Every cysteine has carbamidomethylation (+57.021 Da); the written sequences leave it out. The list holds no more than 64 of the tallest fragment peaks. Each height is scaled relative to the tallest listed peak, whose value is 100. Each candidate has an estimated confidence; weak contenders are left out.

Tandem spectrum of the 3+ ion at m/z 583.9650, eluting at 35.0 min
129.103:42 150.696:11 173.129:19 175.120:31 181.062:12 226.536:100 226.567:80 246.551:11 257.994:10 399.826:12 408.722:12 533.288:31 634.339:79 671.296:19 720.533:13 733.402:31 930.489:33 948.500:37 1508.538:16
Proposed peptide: AKEASDSIGGTVTCVVR, good
Mods: only the fixed ones | Molecular formula: C71H124N22O27S | Monoisotopic mass: 1748.8727 Da | Precursor error: +0.3 ppm | Matched intensity: 46% | Measured neutral mass: 1748.873 Da | Order not shown by the fragments: A1-I8, G9-T11, C14-V16
What each peak is: y5 634.34, y9 948.50, y9-18 930.49, y4 533.29, y6 733.40, y1 175.12, b7-18 671.30, y7-18^2 408.72

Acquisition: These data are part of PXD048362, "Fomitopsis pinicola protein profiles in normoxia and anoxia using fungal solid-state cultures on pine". The biological material was derived from Fomitopsis pinicola. For digestion, trypsin was used. Instrument used: Orbitrap Exploris 480.